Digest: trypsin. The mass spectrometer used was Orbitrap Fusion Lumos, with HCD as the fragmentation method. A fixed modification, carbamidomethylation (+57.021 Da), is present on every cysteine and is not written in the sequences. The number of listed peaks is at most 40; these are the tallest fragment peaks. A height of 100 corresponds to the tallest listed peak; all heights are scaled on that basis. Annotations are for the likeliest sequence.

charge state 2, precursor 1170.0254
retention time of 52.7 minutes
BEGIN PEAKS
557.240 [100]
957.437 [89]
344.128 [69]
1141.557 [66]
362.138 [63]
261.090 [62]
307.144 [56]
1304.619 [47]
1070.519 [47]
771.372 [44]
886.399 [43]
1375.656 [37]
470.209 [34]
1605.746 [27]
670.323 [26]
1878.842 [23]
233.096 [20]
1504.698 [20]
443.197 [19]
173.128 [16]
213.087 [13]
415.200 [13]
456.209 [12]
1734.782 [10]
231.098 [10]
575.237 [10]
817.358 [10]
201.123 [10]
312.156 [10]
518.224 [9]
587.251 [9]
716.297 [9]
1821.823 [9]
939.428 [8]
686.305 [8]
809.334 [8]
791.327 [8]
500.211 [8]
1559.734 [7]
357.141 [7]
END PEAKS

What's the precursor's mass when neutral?
Using (m/z − 1.00728) × 2, the mass is 2338.036 Da.

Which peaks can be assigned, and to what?
307.144: y2+ +CK | 470.209: y3+ +Y | 557.240: y4+ +S | 670.323: y5+ +I | 771.372: y6+ +T | 886.399: y7+ +D | 957.437: y8+ +A | 1070.519: y9+ +I | 1141.557: y10+ +A | 1304.619: y11+ +Y | 1375.656: y12+ +A | 1504.698: y13+ +E | 1605.746: y14+ +T | 1734.782: y15+ +E | 1821.823: y16+ +S | 1878.842: y17+ +G | 261.090: b2+ +ME | 362.138: b3+ +T | 518.224: b5+ +VG | 939.428: y8-H2O+ | 344.128: b3-H2O+ | 443.197: b4-H2O+ | 587.251: b6-H2O+ | 716.297: b7-H2O+ | 233.096: a2+ | 173.128: TV-CO internal | 201.123: TV internal | 213.087: ET-H2O internal | 231.098: ET internal

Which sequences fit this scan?
METVGSETEAYAIADTISYCK
How sure: very high
Alternative assignments: none close

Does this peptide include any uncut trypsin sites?
None were missed.

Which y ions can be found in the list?
y2, y3, y4, y5, y6, y7, y8, y9, y10, y11, y12, y13, y14, y15, y16 and y17.